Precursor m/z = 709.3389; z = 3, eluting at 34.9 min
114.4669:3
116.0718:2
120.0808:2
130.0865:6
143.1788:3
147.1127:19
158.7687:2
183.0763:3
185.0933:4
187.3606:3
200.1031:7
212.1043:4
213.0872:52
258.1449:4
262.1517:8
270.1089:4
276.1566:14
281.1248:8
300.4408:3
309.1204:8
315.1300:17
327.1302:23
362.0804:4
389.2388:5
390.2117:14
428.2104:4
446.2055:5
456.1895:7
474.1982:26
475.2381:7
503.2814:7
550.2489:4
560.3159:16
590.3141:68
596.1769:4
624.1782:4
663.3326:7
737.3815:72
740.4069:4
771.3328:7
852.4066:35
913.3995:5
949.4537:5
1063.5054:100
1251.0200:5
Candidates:
1. [+42.0106]-GAEISGNYTKGGPDFSNLEK (confidence 85%)
2. something else (confidence 15%)
Modifications: acetylation on the N-terminus; Elemental formula: C92H140N24O34; Calculated monoisotopic mass: 2124.9964 Da; Explained intensity: 70%; Protein match: NudC domain-containing protein 2 (NUDCD2, Q8WVJ2); Location: 138-157; Order taken from the database: G1-K10
Peak annotations:
- 120.0808: imm. F
- 130.0865: y1-NH3
- 147.1127: y1
- 185.0933: internal PD-CO
- 212.1043: internal GGP
- 213.0872: internal PD
- 258.1449: y2-H2O
- 270.1089: internal GPD
- 276.1566: y2
- 327.1302: internal GGPD
- 389.2388: y3
- 475.2381: y8^2
- 503.2814: y4
- 590.3141: y5
- 737.3815: y6
- 852.4066: y7
- 949.4537: y8
- 1063.5054: b10

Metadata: Organism(s): Homo sapiens. Fragmented using HCD.